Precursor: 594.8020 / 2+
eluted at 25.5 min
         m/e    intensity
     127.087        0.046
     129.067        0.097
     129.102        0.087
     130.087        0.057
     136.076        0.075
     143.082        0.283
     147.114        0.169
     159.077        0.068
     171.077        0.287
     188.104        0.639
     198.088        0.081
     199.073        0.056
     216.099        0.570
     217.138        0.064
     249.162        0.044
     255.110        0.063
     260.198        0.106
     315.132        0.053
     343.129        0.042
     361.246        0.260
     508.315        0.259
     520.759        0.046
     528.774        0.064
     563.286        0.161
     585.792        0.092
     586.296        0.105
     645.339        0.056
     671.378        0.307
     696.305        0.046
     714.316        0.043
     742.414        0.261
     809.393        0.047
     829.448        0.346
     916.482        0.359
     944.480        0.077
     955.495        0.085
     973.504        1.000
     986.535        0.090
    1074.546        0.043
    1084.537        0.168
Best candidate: NTGSSAYFTLK, 0.99
Molecular formula: C53H81N13O18
Precursor error: +6.0 ppm
Share of listed intensity explained: 76%
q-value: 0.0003
Protein: Adenylylsulfate reductase subunit A (SAMN02745219_03058, A0A1M6L506)
Residues: 224-234
Precursor neutral mass: 1187.589 Da
Order not fixed by the main ion series: none
Fragment matches: y1-H2O+ (129.102), y1-NH3+ (130.087), Imm-Y (136.076), y1+ (147.114), internal TG (159.077), a2+ (188.104), b2-H2O+ (198.088), b2-NH3+ (199.073), b2+ (216.099), b3-H2O+ (255.110), y2+ (260.198), b4-NH3+ (343.129), y3+ (361.246), y4+ (508.315), y10-H2O++ (528.774), p-H2O++ (585.792), p-H2O++ M+1 (586.296), y5+ (671.378), y6+ (742.414), y7+ (829.448), y8+ (916.482), y9-H2O+ (955.495), y9+ (973.504), y10+ (1074.546)

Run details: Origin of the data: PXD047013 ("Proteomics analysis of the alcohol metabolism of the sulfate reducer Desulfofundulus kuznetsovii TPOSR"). The material is from Desulfofundulus sp. TPOSR. Sample conditions: strain: TPOSR (DSM 110707); genome: GCF_011393055.1; material: cells; treatment: lactate (20 mM) as electron donor; time: mid-exponential phase. Digest: trypsin. Instrument = Orbitrap Exploris 480; fragmentation = HCD.